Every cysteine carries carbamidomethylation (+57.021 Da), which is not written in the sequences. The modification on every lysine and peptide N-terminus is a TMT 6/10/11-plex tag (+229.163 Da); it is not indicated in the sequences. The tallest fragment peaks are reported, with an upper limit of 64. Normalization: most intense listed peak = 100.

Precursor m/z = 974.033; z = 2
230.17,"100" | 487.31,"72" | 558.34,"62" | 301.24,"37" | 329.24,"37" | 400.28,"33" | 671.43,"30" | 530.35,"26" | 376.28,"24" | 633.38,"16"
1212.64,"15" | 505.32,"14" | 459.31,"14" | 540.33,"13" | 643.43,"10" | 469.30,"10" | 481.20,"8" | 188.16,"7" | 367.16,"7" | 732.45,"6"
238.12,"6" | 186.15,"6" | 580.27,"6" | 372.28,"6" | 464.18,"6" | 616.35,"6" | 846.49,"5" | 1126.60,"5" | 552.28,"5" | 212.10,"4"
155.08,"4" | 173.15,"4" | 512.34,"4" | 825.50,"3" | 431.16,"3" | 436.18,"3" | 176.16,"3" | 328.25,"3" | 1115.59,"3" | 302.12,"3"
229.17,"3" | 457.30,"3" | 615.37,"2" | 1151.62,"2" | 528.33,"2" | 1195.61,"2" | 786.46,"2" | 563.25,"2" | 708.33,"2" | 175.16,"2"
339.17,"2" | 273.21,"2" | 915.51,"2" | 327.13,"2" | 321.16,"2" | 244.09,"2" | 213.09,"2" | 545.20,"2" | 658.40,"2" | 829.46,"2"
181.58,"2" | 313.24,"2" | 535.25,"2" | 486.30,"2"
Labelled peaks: y1 376.28; y2 505.32; y3 633.38; y4 732.45; y5 846.49; b1 329.24; b2 400.28; b3 487.31; b4 558.34; b5 671.43; b7 825.50; y3-H2O 615.37; y3-NH3 616.35; y5-NH3 829.46; y8-CH4SO 1115.59; y9-CH4SO 1212.64; b3-H2O 469.30; b4-H2O 540.33; b10-CH4SO 1151.62; a1 301.24; a2 372.28; a3 459.31; a4 530.35; a5 643.43; PG internal 155.08; EN internal 244.09; PGM[+15.9949] internal 302.12; PGM[+15.9949]E internal 431.16; PGM[+15.9949]EN internal 545.20; tag ion 230.17
Candidate: VASALPGM[+15.9949]ENVQEK (very strong, 99%)
Modified residues: oxidation on M8
Matched intensity: 83%
Observed mass: 1946.051 Da

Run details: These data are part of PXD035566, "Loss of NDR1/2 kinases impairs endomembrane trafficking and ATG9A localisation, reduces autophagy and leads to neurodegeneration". Biological source: Mus musculus. Conditions of this sample: strain: C57BL/6J background; material: hippocampus; time: postnatal day 20; extract: total proteome (phospho-enrichment flow-through), high-pH reversed-phase fraction; tmt mix: 5 control and 5 Ndr1/2 double knockout hippocampi; fraction: high-pH fraction 4. The protease here was trypsin. MS/MS on Orbitrap Eclipse, fragmentation by HCD.